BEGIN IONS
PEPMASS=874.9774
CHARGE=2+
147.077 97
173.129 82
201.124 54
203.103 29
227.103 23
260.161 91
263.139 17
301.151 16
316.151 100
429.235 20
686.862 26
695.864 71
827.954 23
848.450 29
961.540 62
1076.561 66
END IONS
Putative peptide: SLDLYKQIDLNSVLQ (near certain)
Formula: C78H129N19O26 | Theoretical neutral mass: 1747.9356 Da | Precursor error: +2.6 ppm | Share of listed intensity explained: 89% | Protein match: Ribonuclease T2-B (Rnaset2b, C0HKG6) | Position in protein: 142-156 | Taxon: Mus musculus | Neutral mass: 1747.940 Da
Labelled peaks:
147.077  y1
173.129  a2
201.124  b2
260.161  y2
301.151  int. NSV
316.151  b3
429.235  b4
686.862  b12-H2O 2+
695.864  b12 2+
848.450  b7
961.540  b8
1076.561  b9

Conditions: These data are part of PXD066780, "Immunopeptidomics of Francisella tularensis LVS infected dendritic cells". The study identifies MHC class II peptides from Francisella tularensis presented by mouse bone marrow-derived dendritic cells infected with the LVS strain or its dsbA deletion mutant, with lipopolysaccharide-stimulated uninfected cells as controls. It also compares the proteomes of in vitro cultured LVS and LVS dsbA mutant bacteria by label-free quantitation. The peptides were analyzed without enzymatic digestion. Instrument | Q Exactive.